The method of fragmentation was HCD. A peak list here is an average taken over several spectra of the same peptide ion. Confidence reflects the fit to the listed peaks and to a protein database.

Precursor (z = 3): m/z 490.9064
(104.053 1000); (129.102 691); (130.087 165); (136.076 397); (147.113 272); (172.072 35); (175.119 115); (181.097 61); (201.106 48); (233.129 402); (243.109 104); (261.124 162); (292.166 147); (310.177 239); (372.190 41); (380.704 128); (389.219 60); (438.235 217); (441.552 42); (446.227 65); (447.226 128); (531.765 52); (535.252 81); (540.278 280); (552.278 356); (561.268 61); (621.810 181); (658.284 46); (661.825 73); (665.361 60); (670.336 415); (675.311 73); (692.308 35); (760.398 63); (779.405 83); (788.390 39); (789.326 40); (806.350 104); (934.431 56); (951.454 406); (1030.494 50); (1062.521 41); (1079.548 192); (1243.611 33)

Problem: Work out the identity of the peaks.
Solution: 104.053 [Imm-M], 129.102 [y1-18], 130.087 [y1-17], 136.076 [Imm-Y], 147.113 [y1], 172.072 [internal NG], 201.106 [a2], 233.129 [internal PY-28], 243.109 [internal NGA], 261.124 [internal PY], 292.166 [y2-18], 310.177 [y2], 389.219 [internal PYK], 438.235 [y4], 447.226 [y12^3], 531.765 [y10-17^2], 535.252 [y5-17], 540.278 [y10^2], 552.278 [y5], 561.268 [internal PYKGD], 621.810 [y11^2], 661.825 [y12-17^2], 665.361 [y6], 670.336 [y12^2], 675.311 [internal PYKGDN], 692.308 [b6], 779.405 [y7], 789.326 [b7-17], 806.350 [b7], 934.431 [y9-17], 951.454 [y9], 1062.521 [y10-17], 1079.548 [y10]

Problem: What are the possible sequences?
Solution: MPYKGDNINGAYK
Reliability: 99%